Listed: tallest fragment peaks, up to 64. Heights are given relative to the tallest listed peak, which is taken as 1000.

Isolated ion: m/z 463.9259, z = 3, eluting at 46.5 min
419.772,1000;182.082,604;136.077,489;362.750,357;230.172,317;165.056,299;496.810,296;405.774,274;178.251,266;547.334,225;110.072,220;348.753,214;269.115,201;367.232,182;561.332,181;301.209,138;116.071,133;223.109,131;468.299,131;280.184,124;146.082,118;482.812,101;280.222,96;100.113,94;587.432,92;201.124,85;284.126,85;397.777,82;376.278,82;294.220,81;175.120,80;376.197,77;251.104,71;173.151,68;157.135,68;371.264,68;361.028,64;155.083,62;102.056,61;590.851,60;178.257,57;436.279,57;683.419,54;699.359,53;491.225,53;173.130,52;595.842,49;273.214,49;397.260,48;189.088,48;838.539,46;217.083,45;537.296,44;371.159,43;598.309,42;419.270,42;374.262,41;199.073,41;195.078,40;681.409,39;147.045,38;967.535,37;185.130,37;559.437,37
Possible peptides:
1) (tmt)-K(tmt)HNPGESY (0.99)
Monoisotopic mass: 1388.7454 Da
Measured neutral mass: 1388.756 Da
Peptide ends: one end was not made by the enzyme
Annotated peaks:
419.772,1000 (b3++);182.082,604 (y1+);136.077,489 (imm Y);362.750,357 (b2++);230.172,317 (tag ion);165.056,299 (?);496.810,296 (b5++);405.774,274 (?);178.251,266 (?);547.334,225 (?);110.072,220 (imm H);348.753,214 (?);269.115,201 (y2+);367.232,182 (?);561.332,181 (b6++);301.209,138 (?);116.071,133 (?);223.109,131 (?);468.299,131 (b4++);280.184,124 (?);146.082,118 (?);482.812,101 (?);280.222,96 (?);100.113,94 (?);587.432,92 (b1+);201.124,85 (?);284.126,85 (internal PGE);397.777,82 (?);376.278,82 (?);294.220,81 (b1++);175.120,80 (?);376.197,77 (?);251.104,71 (y2-H2O+);173.151,68 (?);157.135,68 (?);371.264,68 (?);361.028,64 (?);155.083,62 (internal PG);102.056,61 (imm E);590.851,60 (?);178.257,57 (?);436.279,57 (?);683.419,54 (?);699.359,53 (?);491.225,53 (?);173.130,52 (?);595.842,49 (b7-H2O++);273.214,49 (?);397.260,48 (?);189.088,48 (internal ES-CO);838.539,46 (b3+);217.083,45 (internal ES);537.296,44 (?);371.159,43 (internal PGES);598.309,42 (?);419.270,42 (?);374.262,41 (?);199.073,41 (internal ES-H2O);195.078,40 (?);681.409,39 (?);147.045,38 (?);967.535,37 (?);185.130,37 (?);559.437,37 (a1+)

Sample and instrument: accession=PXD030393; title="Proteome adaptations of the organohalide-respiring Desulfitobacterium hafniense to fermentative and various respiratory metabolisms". Taxonomy: Desulfitobacterium hafniense DCB-2. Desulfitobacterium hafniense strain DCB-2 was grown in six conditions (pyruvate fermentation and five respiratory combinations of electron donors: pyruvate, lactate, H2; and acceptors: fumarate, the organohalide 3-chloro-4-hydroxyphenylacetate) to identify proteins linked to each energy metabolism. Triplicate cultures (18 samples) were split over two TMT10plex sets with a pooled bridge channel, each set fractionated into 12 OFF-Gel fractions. The sample: strain: DCB-2; material: cells; extract: OFF-Gel peptide fraction; fraction: 09. Enzyme: trypsin. Peptides were fragmented with HCD and the spectra were recorded on Orbitrap Fusion Lumos.